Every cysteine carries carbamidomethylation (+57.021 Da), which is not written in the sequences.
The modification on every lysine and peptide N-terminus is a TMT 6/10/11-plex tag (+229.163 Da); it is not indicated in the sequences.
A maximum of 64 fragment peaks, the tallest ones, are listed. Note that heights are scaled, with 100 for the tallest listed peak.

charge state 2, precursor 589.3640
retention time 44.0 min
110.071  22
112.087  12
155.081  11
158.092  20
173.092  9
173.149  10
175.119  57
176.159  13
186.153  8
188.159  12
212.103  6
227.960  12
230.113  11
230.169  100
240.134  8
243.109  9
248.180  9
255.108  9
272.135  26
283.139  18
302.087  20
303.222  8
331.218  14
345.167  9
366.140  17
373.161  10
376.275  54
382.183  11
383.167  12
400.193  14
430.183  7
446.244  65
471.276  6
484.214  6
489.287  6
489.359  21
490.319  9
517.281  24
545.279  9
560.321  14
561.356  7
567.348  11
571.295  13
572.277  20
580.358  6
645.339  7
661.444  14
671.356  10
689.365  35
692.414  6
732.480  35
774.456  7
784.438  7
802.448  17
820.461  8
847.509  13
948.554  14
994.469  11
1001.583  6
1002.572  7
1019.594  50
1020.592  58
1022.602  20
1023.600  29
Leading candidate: TDAATLK
Confidence: 0.98
Next best: n/a
Mass error: +1.2 ppm
Share of listed intensity explained: 39%
Bond coverage: 5 of 6
Observed mass: 1176.713 Da
Order taken from the database: A4-T5
Peak assignments:
whole tag 230.169
a1 303.222
b1 331.218
y1 376.275
b2 446.244
a3 489.287
y2 489.359
b3 517.281
precursor-H2O^2+ 580.358
y4 661.444
b5-H2O 671.356
b5 689.365
y5 732.480
a6 774.456
b6-H2O 784.438
b6 802.448
y6 847.509

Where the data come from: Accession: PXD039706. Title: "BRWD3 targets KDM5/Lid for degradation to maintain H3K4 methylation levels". Sample source (organism): Drosophila melanogaster. Recorded for this sample: material: embryos; time: 18-24 h after egg laying; extract: anti-HA immunoprecipitation; mixed conditions: BRWD3-HA IP and Oregon-R control IP, 3 replicates each. Proteins were digested with trypsin. Acquisition details: instrument Orbitrap Fusion, fragmentation HCD.